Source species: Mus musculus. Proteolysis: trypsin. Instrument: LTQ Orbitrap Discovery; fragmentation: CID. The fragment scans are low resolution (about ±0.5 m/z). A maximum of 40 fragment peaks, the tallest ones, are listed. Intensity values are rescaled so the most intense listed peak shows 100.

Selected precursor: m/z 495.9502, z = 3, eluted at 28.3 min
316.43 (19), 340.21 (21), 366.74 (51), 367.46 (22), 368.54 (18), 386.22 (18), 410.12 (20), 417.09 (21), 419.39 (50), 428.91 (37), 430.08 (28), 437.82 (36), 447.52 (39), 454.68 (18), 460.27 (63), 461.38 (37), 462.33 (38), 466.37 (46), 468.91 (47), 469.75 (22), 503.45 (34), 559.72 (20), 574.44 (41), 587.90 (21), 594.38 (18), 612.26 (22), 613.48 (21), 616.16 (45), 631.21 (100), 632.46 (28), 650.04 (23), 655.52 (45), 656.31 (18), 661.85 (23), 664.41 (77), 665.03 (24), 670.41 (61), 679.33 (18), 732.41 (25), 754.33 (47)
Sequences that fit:
1. [Carbamidomethyl]-TPIKDAATGAVKEK, probability 85%
PTMs: carbamidomethylation on the N-terminus
Precursor error: +6.0 ppm
Intensity explained: 45%
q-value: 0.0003
Protein: Very long-chain specific acyl-CoA dehydrogenase, mitochondrial (Acadvl, P50544)
Measured neutral mass: 1484.829 Da
Ion assignments: y4 (503.45), y5 +A (574.44), y6 +G (631.21), y6++ (316.43), y7 +T (732.41), y7++ (366.74), y9++ +AA (437.82), y11++ +KD (559.72), y12++ +I (616.16), y13++ +P (664.41), b5 (612.26), b7 +AA (754.33), b13++ (670.41), y3-H2O (386.22), b5-H2O (594.38)